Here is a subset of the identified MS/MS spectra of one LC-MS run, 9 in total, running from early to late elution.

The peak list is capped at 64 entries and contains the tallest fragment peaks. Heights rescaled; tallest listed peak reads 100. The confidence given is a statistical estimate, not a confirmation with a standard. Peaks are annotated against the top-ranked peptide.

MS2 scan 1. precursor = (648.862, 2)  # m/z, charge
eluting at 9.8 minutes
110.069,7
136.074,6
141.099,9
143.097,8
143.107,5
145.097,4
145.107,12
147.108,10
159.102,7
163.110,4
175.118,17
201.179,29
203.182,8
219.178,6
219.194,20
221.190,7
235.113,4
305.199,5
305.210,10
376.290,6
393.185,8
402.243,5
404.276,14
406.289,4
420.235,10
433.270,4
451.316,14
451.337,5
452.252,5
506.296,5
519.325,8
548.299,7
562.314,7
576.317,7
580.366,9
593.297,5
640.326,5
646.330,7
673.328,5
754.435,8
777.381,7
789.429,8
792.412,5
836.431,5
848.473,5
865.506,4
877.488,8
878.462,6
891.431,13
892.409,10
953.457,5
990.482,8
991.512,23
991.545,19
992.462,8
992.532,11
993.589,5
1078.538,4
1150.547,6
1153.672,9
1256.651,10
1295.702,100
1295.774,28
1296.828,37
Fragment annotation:
mz,ion
175.118,y1 +R
877.488,y8
420.235,b1 +(+304.21)-D
548.299,b2 +Q
789.429,b5 +IGA
136.074,Y immonium
305.210,whole tag
Ranked matches: {"(+304.21)-DQIGAVYAR": 0.90}
Formula: C50[13C]7H93N16[15N]O17 | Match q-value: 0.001 | Source protein: Basic secretory protease (Ahy_B09g099976, A0A444XWF7) | Location: 47-55

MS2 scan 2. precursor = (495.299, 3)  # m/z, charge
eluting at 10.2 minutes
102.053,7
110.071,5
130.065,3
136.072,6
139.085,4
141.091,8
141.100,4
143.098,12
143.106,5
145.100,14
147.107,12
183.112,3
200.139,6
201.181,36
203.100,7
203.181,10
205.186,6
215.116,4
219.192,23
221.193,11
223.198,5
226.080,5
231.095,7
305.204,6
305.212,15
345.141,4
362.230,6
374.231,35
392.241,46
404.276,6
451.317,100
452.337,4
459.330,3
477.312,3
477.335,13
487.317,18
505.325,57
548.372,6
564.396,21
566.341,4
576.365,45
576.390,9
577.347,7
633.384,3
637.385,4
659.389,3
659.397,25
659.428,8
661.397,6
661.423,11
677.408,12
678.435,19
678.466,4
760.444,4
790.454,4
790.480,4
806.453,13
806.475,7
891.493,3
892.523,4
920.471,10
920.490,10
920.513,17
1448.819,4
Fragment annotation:
mz,ion
451.317,y1 +K(+304.21)
564.396,y2 +L
678.435,y3 +N
392.241,b1 +(+304.21)-S
505.325,b2 +L
576.365,b3 +A
677.408,b4 +T
806.453,b5 +E
920.490,b6 +N
661.423,y3-NH3
790.454,y4-NH3
891.493,y5-NH3
487.317,b2-H2O
659.397,b4-H2O
477.335,a2
548.372,a3
203.100,int TE-CO
231.095,int TE
102.053,E immonium
305.212,whole tag
Ranked matches: {"(+304.21)-SLATENLK(+304.21)": 0.99}
Formula: C51[13C]14H114N16[15N]2O20 | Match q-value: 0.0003

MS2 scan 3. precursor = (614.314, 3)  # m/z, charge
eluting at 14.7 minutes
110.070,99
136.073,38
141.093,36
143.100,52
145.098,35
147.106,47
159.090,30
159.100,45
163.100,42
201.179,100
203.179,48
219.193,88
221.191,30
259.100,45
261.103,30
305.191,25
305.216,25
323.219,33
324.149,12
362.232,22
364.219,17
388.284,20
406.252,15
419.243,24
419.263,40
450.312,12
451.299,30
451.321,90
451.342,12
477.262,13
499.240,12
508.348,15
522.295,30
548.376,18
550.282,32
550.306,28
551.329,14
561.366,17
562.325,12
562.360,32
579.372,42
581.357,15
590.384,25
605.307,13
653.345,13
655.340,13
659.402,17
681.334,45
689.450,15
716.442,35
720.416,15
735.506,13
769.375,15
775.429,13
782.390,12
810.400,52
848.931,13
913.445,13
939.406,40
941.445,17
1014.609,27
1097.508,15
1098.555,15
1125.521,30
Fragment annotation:
mz,ion
451.321,y1 +K(+304.21)
579.372,y2 +Q
716.442,y3 +H
362.232,b1 +(+304.21)-G
419.263,b2 +G
550.306,b3 +M
681.334,b4 +M
810.400,b5 +E
939.406,b6 +E
1125.521,b7 +W
561.366,y2-H2O
562.360,y2-NH3
522.295,a3
653.345,a4
782.390,a5
1097.508,a7
110.070,H immonium
159.090,W immonium
305.216,whole tag
Ranked matches: {"(+304.21)-GGMMEEWHQK(+304.21)": 0.99}
Formula: C66[13C]14H125N21[15N]2O22S2 | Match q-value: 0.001 | Source protein: Uncharacterized protein (Ahy_B03g062802, A0A444ZVR5) | Location: 699-708

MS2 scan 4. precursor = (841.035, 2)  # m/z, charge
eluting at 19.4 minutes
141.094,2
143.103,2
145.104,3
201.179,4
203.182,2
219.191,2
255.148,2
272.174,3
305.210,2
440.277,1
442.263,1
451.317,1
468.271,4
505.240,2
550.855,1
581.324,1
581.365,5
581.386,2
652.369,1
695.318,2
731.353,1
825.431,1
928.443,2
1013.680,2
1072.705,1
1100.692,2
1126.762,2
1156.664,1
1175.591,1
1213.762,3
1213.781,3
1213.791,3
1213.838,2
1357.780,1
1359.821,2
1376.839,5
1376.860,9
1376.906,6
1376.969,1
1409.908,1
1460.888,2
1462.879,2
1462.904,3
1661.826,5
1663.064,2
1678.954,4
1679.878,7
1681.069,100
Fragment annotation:
mz,ion
272.174,y2 +PR
581.386,y5 +PLV
1013.680,y6 +K(+304.21)
1126.762,y7 +L
1213.791,y8 +S
468.271,b1 +(+304.21)-Y
1100.692,b4 +SLK(+304.21)
550.855,b4^2
1409.908,b7 +PLV
255.148,y2-NH3
440.277,a1
1072.705,a4
1681.069,precursor
Ranked matches: {"(+304.21)-YSLK(+304.21)PLVPR": 0.90}
Formula: C65[13C]14H133N19[15N]2O18 | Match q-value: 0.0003 | Source protein: Phosphoglycerate kinase (Ahy_B08g090732, A0A444Y0J8) | Location: 75-83

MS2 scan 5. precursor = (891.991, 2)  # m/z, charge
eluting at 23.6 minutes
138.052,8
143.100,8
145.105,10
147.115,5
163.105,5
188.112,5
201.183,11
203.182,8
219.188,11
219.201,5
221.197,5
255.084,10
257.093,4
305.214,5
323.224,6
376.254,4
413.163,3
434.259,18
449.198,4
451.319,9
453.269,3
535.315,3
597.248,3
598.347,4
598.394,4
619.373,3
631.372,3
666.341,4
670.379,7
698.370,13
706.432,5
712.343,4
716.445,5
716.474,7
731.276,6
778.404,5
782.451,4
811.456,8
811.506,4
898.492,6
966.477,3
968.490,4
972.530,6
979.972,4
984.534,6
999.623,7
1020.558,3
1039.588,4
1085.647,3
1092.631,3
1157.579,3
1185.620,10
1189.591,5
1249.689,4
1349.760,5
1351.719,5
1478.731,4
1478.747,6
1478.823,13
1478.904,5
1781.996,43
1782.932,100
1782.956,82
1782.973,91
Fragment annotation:
mz,ion
451.319,y1 +K(+304.21)
598.394,y2 +F
972.530,y6
1349.760,y9 +TYL
434.259,b1 +(+304.21)-E
535.315,b2 +T
698.370,b3 +Y
811.456,b4 +L
898.492,b5 +S
1185.620,b8 +SAE
670.379,a3
305.214,whole tag
Ranked matches: {"(+304.21)-ETYLSSAEFK(+304.21)": 0.90}
Formula: C67[13C]14H127N17[15N]2O25 | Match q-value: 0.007 | Source protein: HP domain-containing protein (Ahy_A04g020442, A0A445DHP5) | Location: 925-934

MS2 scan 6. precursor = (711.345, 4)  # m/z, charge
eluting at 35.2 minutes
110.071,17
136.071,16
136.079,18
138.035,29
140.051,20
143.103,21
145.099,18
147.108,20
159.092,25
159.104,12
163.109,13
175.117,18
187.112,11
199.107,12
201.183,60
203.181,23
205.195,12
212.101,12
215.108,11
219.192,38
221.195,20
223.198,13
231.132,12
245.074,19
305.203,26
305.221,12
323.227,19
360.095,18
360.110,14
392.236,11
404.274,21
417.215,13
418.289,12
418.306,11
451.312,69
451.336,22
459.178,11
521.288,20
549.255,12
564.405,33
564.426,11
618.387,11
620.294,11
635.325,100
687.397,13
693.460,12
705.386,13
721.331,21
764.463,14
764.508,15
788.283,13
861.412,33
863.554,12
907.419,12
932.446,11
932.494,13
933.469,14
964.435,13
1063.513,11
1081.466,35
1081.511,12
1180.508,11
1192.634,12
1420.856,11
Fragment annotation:
mz,ion
451.312,y1 +K(+304.21)
564.405,y2 +I
863.554,y5 +VAE
521.288,b2 +(+304.21)-SE
635.325,b3 +N
861.412,b5 +PE
932.446,b6 +A
1063.513,b7 +M
Ranked matches: {"(+304.21)-SENPEAMDEDVVDDEVAEIK(+304.21)": 0.90}
Formula: C105[13C]14H192N28[15N]2O47S | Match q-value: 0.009 | Source protein: Cell division cycle protein 48 (Ahy_A08g039356, A0A445BWH0) | Location: 718-737

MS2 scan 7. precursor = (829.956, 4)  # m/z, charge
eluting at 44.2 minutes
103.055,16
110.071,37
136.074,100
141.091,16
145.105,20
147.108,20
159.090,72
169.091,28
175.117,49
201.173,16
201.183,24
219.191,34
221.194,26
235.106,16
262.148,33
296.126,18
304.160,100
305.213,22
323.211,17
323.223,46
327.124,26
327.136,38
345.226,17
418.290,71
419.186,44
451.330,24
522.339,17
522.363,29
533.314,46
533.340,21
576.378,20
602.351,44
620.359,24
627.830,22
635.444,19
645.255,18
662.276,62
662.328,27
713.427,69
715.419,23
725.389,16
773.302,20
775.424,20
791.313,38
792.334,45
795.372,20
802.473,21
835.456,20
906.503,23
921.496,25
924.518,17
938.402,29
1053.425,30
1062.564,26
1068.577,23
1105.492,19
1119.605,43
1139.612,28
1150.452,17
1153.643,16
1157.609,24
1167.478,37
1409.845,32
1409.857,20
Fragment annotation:
mz,ion
522.363,y2 +AK(+304.21)
635.444,y3 +I
1409.845,y10
418.290,b1 +(+304.21)-I
713.427,b4 +TGH
1062.564,b6 +WY
1119.605,b7 +G
110.071,H immonium
136.074,Y immonium
159.090,W immonium
305.213,whole tag
Ranked matches: {"(+304.21)-ITGHWYGYVTPNDVPALLDQHIAK(+304.21)": 0.90}
Formula: C140[13C]14H234N38[15N]2O41 | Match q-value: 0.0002 | Source protein: Uncharacterized protein (Ahy_A05g023491, A0A445D3I1) | Location: 63-86

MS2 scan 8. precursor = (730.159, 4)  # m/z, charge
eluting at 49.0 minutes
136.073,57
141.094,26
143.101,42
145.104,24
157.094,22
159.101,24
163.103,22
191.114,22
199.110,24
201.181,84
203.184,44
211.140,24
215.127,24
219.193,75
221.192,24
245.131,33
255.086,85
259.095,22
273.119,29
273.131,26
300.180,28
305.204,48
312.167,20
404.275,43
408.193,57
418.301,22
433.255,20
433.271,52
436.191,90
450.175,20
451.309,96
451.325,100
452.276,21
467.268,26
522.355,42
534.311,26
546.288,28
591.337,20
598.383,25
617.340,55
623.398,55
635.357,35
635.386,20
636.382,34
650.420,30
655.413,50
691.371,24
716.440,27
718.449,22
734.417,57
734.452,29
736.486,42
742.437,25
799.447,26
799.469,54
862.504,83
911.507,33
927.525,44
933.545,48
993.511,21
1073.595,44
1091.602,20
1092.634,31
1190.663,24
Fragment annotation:
mz,ion
451.325,y1 +K(+304.21)
598.383,y2 +F
655.413,y3 +G
742.437,y4 +S
799.469,y5 +G
927.525,y6 +Q
433.271,b1 +(+304.21)-Q
534.311,b2 +T
635.357,b3 +T
862.504,b5 +VQ
933.545,b6 +A
1091.602,b8 +TG
1190.663,b9 +V
1073.595,b8-H2O
273.119,int QGS
Ranked matches: {"(+304.21)-QTTVQATGVASSLVETIQGSGFK(+304.21)": 0.99}
Formula: C113[13C]14H213N33[15N]2O42 | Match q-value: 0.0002

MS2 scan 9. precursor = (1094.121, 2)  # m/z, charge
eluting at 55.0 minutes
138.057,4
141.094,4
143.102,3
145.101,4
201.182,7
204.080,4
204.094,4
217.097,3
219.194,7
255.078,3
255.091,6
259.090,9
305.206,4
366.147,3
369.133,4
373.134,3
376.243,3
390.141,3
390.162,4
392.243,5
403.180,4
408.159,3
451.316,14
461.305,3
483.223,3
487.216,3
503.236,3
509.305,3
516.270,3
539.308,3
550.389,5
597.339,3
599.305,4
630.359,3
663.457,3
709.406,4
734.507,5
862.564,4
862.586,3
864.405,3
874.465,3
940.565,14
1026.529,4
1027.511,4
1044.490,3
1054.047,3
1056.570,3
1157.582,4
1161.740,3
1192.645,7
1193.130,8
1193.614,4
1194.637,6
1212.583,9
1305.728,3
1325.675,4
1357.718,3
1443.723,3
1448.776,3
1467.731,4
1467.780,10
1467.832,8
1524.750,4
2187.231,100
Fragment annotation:
mz,ion
451.316,y1 +K(+304.21)
550.389,y2 +V
734.507,y4 +AL
862.564,y5 +Q
1161.740,y7 +WI
392.243,b1 +(+304.21)-S
539.308,b2 +F
709.406,b4 +GL
1212.583,b8
1325.675,b9 +I
1524.750,b11 +QA
630.359,y8-NH3^2
2187.231,precursor
Ranked matches: {"(+304.21)-SFGLSDDWIQALVK(+304.21)": 0.99}
Formula: C87[13C]14H159N23[15N]2O28 | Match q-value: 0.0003

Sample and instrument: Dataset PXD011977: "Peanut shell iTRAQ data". Organism: Arachis hypogaea. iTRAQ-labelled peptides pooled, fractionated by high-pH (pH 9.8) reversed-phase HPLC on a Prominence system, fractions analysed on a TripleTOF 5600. Conditions of this sample: run type: fraction series; material: shell; extract: high-pH reversed-phase peptide fraction; itraq channels: mixed treatment conditions. The digestion used trypsin. The mass spectrometer was TripleTOF 5600.